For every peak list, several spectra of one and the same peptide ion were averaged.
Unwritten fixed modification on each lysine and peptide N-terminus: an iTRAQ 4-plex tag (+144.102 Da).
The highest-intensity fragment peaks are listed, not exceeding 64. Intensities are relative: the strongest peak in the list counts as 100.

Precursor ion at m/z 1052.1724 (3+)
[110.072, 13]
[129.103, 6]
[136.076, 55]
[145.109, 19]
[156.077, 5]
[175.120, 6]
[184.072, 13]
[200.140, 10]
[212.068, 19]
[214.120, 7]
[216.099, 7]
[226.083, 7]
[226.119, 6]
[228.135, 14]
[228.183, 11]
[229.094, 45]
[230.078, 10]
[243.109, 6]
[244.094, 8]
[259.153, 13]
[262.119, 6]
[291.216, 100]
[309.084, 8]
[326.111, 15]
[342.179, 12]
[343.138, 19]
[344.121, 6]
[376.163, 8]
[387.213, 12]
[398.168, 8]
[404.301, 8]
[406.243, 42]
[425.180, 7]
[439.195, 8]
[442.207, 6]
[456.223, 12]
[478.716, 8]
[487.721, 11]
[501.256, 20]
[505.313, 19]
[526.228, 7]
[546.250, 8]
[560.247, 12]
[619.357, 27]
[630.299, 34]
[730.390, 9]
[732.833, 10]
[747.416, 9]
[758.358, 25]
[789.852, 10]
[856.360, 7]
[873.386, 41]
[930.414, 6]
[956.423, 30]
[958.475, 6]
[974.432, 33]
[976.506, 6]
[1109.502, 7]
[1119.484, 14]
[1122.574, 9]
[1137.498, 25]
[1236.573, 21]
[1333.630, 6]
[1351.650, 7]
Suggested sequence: NQNEQDTYVNNNIINNFNNQNVDK, probability 99%
Monoisotopic mass: 3153.4955 Da
Matched intensity: 76%
Backbone bonds with an ion: 15 of 23
Residues the ladder does not order: N10-N16, F17-N19
Peak identities:
[110.072, 13] "unknown"
[129.103, 6] "unknown"
[136.076, 55] "immonium Y"
[145.109, 19] "cleaved tag"
[156.077, 5] "unknown"
[175.120, 6] "unknown"
[184.072, 13] "unknown"
[200.140, 10] "internal NI-CO"
[212.068, 19] "unknown"
[214.120, 7] "internal VN"
[216.099, 7] "internal NE-CO"
[226.083, 7] "internal NE-H2O"
[226.119, 6] "unknown"
[228.135, 14] "internal NI"
[228.183, 11] "unknown"
[229.094, 45] "internal NN"
[230.078, 10] "unknown"
[243.109, 6] "internal QN"
[244.094, 8] "internal NE"
[259.153, 13] "b1"
[262.119, 6] "internal NF"
[291.216, 100] "y1"
[309.084, 8] "unknown"
[326.111, 15] "unknown"
[342.179, 12] "internal NNI"
[343.138, 19] "internal NNN"
[344.121, 6] "unknown"
[376.163, 8] "internal NNF"
[387.213, 12] "b2"
[398.168, 8] "unknown"
[404.301, 8] "unknown"
[406.243, 42] "y2"
[425.180, 7] "unknown"
[439.195, 8] "unknown"
[442.207, 6] "internal VNNN"
[456.223, 12] "internal NNNI"
[478.716, 8] "unknown"
[487.721, 11] "unknown"
[501.256, 20] "b3"
[505.313, 19] "y3"
[526.228, 7] "unknown"
[546.250, 8] "unknown"
[560.247, 12] "unknown"
[619.357, 27] "y4"
[630.299, 34] "b4"
[730.390, 9] "y5-NH3"
[732.833, 10] "unknown"
[747.416, 9] "y5"
[758.358, 25] "b5"
[789.852, 10] "unknown"
[856.360, 7] "b6-NH3"
[873.386, 41] "b6"
[930.414, 6] "unknown"
[956.423, 30] "b7-H2O"
[958.475, 6] "y7-NH3"
[974.432, 33] "b7"
[976.506, 6] "unknown"
[1109.502, 7] "a8"
[1119.484, 14] "b8-H2O"
[1122.574, 9] "y8"
[1137.498, 25] "b8"
[1236.573, 21] "b9"
[1333.630, 6] "unknown"
[1351.650, 7] "unknown"

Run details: This sample is of Plasmodium falciparum origin. The technique used to fragment the peptides was HCD.